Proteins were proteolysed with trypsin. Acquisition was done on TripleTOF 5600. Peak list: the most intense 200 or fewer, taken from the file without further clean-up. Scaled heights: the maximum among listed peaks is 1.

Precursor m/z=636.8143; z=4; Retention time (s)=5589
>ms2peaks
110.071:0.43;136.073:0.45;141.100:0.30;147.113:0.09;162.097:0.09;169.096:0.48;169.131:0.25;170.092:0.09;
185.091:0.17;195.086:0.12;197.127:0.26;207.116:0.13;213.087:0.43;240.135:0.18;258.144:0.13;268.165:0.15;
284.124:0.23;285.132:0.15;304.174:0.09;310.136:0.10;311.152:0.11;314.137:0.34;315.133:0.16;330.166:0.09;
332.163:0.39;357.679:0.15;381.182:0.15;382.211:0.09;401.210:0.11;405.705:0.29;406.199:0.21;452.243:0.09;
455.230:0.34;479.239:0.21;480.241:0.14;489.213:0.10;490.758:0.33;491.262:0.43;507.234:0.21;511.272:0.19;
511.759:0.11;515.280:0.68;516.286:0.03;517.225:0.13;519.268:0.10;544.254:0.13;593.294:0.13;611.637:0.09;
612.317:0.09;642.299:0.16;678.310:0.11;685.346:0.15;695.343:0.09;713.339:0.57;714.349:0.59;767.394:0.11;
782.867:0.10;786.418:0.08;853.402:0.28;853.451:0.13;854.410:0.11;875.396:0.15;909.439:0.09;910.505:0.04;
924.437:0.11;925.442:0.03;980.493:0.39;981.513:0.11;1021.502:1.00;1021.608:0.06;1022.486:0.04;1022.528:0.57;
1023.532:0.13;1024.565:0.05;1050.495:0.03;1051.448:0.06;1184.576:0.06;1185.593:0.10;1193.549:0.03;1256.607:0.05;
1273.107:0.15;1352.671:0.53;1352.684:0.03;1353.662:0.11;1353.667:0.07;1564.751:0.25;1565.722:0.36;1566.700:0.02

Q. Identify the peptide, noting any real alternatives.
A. GHHGPVGAPVAPDPAYPASGGHPAAEK (0.99)

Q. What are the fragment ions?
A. 1021.502 = y(11), 515.280 = y(5), 713.339 = b(8), 1352.671 = y(14), 169.096 = AP internal, 136.073 = imm(Y), 213.087 = PD internal, 110.071 = imm(H), 980.493 = b(11), 314.137 = b(3)-H2O, 455.230 = b(10)++, 490.758 = b(11)++, 141.100 = AP-CO internal, 405.705 = b(9)++, 853.402 = y(9), 197.127 = PV internal, 1564.751 = y(16), 169.131 = PV-CO internal, 284.124 = APD internal, 240.135 = PAA internal, 185.091 = PD-CO internal, 642.299 = b(7), 268.165 = APV internal, 685.346 = a(8), 480.241 = PVAPD internal, 258.144 = y(5)++, 195.086 = b(2), 924.437 = y(10), 401.210 = y(4)-NH3, 854.410 = y(9) isotope, 310.136 = PDP internal, 782.867 = y(16)++, 147.113 = y(1), 330.166 = y(3)-NH3, 909.439 = b(20)-H2O++, 695.343 = b(8)-H2O, 1353.667 = y(14) isotope, 1184.576 = y(12), 516.286 = y(5) isotope, 925.442 = y(10) isotope

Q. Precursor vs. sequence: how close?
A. The computed m/z is 636.8149; the error is therefore -1.0 ppm.

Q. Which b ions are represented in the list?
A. b2, b7, b8, b9, b10 and b11.

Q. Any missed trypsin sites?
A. Missed sites: 0.